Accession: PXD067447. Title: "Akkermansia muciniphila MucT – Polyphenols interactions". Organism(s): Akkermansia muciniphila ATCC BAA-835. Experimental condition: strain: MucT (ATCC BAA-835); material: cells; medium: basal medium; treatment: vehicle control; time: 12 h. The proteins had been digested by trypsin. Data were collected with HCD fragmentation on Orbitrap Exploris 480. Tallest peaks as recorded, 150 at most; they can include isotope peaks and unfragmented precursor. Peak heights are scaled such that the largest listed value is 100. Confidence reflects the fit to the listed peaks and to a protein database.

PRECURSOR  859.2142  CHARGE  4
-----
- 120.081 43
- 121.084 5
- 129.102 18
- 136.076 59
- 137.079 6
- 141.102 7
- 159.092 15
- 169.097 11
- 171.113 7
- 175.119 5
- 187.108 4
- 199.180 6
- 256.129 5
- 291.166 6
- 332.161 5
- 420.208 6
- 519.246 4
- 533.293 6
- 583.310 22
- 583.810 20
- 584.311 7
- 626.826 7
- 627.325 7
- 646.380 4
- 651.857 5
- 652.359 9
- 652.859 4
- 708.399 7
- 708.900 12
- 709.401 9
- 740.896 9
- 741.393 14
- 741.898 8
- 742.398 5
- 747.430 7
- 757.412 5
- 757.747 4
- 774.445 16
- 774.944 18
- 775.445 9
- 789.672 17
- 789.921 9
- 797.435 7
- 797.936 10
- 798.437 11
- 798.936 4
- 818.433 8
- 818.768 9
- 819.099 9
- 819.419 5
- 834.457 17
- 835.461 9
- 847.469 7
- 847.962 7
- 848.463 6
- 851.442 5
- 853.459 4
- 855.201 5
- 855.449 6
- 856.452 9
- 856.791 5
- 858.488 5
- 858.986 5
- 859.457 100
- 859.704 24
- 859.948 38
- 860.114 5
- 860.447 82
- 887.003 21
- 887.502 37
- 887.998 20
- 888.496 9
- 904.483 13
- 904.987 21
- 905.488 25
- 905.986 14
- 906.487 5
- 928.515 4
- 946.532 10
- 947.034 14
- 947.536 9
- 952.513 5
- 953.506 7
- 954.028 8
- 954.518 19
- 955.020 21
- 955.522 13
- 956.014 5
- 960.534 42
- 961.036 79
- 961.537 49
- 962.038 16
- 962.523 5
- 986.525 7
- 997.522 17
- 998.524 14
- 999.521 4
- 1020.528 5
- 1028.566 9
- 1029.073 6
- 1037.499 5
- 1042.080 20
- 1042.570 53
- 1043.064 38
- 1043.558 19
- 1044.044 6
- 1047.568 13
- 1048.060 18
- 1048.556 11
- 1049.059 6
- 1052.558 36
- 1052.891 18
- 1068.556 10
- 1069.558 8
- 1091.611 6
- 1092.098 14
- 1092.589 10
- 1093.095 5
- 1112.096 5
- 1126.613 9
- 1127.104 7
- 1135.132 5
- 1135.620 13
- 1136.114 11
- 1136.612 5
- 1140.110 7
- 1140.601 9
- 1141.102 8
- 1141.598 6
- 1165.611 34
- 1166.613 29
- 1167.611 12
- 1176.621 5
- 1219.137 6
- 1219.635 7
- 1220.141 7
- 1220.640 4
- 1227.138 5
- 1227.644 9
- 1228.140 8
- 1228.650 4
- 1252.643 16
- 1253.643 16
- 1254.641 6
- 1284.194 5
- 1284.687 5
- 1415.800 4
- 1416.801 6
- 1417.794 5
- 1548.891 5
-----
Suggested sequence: TGKWHLVNRLQTLPAGFYVSPAYSTLLEGSK [0.99]
Calculated mass: 3432.8194 Da | Precursor mass error: +2.4 ppm | Backbone bonds with an ion: 15 of 30 | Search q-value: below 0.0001 | From protein: Prepilin-type N-terminal cleavage/methylation domain-containing protein (Amuc_1523, B2ULF7) | Position in protein: 118-148 | Stretches of unproven order: T1-L6, V7-L13, P14-G16, G29-K31
Matched peaks:
120.081  imm F
121.084  imm F iso1
129.102  y(1)-H2O
136.076  imm Y
137.079  imm Y iso1
159.092  imm W
256.129  internal-SPA
291.166  y(3)
332.161  internal-PAY
420.208  y(4)
533.293  y(5)
583.310  y(11)++
583.810  y(11)++ iso1
584.311  y(11)++ iso2
626.826  y(12)++
627.325  y(12)++ iso1
646.380  y(6)
708.900  b(12)-H2O++
709.401  b(12)-H2O++ iso1
747.430  y(7)
774.445  b(13)++
774.944  b(13)++ iso1
775.445  b(13)++ iso2
834.457  y(8)
835.461  y(8) iso1
887.003  b(16)++
887.502  b(16)++ iso1
887.998  b(16)++ iso2
888.496  b(16)++ iso3
904.483  y(25)+++
960.534  b(17)++
961.036  b(17)++ iso1
961.537  b(17)++ iso2
962.038  b(17)++ iso3
997.522  y(9)
998.524  y(9) iso1
999.521  y(9) iso2
1042.080  b(18)++
1068.556  y(10)
1069.558  y(10) iso1
1091.611  b(19)++
1126.613  b(20)-NH3++
1135.132  b(20)++
1165.611  y(11)
1166.613  y(11) iso1
1167.611  y(11) iso2
1252.643  y(12)
1253.643  y(12) iso1
1254.641  y(12) iso2
1416.801  b(12)-H2O
1417.794  b(12)-H2O iso1